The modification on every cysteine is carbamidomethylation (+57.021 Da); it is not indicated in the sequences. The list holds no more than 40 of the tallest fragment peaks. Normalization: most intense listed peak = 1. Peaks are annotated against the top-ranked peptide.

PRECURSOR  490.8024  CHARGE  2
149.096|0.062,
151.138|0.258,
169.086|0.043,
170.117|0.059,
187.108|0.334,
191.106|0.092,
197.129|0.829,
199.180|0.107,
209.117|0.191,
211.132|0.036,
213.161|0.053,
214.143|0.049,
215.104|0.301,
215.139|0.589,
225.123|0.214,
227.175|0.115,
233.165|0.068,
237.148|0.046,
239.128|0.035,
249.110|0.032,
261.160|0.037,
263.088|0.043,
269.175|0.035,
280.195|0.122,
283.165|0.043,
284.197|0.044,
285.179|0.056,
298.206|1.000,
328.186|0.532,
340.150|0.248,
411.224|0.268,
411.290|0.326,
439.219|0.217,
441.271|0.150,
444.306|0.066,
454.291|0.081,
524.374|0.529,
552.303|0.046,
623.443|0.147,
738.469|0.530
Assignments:
151.138: y1
187.108: int DV-CO
199.180: int LI-CO
213.161: int VL
215.104: int DV
215.139: a2
225.123: b2-H2O
227.175: int LI
233.165: int IF-CO
261.160: int IF
280.195: y2-H2O
298.206: y2
328.186: int IDV
340.150: b3-H2O
411.290: y3
439.219: b4-H2O
441.271: int IDVL
524.374: y4
552.303: b5-H2O
623.443: y5
738.469: y6
Peptide call: EIDVLIFK[+4.0251]
Confidence in the match: confident
Also possible: nothing close
Molecular formula: C47H73[2H]4N9O13; Calculated monoisotopic mass: 979.5892 Da; Cleavages seen: 6 of 7; Protein: Keratinocyte differentiation factor 1 (KDF1, Q8NAX2); Measured neutral mass: 979.590 Da

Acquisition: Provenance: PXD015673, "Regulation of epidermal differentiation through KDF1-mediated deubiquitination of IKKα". Organism(s): Homo sapiens. The study looks for proteins that interact with KDF1 in differentiating skin keratinocytes. SILAC heavy-labelled keratinocytes expressing tagged KDF1 were mixed with light-labelled control cells after a calcium shift. Tandem affinity purification was followed by LC-MS/MS. Recorded on Q Exactive.